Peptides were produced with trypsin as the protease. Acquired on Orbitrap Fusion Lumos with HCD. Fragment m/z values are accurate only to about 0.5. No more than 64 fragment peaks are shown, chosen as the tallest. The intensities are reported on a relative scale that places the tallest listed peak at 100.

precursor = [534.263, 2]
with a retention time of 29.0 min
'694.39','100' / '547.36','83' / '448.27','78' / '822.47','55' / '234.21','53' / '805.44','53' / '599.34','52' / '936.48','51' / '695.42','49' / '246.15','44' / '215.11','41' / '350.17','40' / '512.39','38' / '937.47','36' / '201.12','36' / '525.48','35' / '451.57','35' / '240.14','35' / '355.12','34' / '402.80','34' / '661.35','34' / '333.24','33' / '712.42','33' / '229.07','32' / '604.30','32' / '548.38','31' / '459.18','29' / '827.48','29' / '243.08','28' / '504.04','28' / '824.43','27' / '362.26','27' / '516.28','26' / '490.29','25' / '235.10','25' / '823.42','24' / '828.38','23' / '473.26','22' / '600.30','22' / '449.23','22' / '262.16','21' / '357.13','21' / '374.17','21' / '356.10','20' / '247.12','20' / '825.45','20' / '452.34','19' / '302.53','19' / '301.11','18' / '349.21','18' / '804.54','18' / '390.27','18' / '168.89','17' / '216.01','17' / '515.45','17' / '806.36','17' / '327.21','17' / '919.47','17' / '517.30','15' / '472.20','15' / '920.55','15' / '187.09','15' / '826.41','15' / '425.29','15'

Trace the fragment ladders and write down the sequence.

The precursor ion at m/z 534.263 carries charge 2+, so its neutral mass is 1066.511 Da.

The y series goes from the C-terminus, and its starting value is water plus a proton (19.018):
y2 234.21: +215.19 = perhaps K/Q + S, or N + T (order unknown)
y3 333.24: +99.03 = V
y4 448.27: +115.03 = D
y5 547.36: +99.09 = V
y6 694.39: +147.03 = F
y7 822.47: +128.08 = K/Q
y8 936.48: +114.01 = N
The whole peptide (MH+) lies 131.04 above the last y ion, matching M

b ladder as read from the N-terminus, with a proton (1.007) as the base:
b2 246.15: +245.14 = perhaps M + N (order unknown)
b3 374.17: +128.02 = K/Q

These singly charged ions give only part of the sequence: MN(K/Q)FVDV<215.19>.

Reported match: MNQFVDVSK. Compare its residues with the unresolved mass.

SK accounts for the 215.19 gap (calc. 215.127).
Peptide mass: 1066.512 Da (calculated).

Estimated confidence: 99%
Fragment assignments:
694.39 y_6
547.36 y_5
448.27 y_4
822.47 y_7
234.21 y_2
936.48 y_8
695.42 y_6 13C
246.15 b_2
937.47 y_8 13C
525.48 precursor-H2O++
333.24 y_3
229.07 b_2-NH3
548.38 y_5 13C
823.42 y_7 13C
449.23 y_4 13C
357.13 b_3-NH3
374.17 b_3
919.47 y_8-NH3